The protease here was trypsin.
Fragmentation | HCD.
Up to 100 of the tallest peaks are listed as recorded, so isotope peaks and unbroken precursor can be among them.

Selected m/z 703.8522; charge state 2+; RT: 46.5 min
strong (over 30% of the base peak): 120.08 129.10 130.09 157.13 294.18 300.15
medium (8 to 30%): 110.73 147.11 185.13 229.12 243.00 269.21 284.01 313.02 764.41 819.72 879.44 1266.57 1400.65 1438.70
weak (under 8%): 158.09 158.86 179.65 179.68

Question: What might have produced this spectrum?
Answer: ALDLDDRWQFK
Estimated probability: 99%
Other contenders: -

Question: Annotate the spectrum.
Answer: 147.11: y1+ | 294.18: y2+ | 764.41: y5+ | 879.44: y6+ | 185.13: b2+ | 300.15: b3+ | 129.10: y1-H2O+ | 130.09: y1-NH3+ | 157.13: a2+ | 229.12: int. LD | 120.08: imm(F)

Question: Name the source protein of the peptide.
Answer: BRCA1-A complex subunit Abraxas 1 (ABRAXAS1, Q6UWZ7), residues 348 to 358.

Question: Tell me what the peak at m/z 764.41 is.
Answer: For m/z 764.41, the assignment is y5+: the last 5 residues (RWQFK), charge 1+.

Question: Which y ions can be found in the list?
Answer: y1, y2, y5 and y6.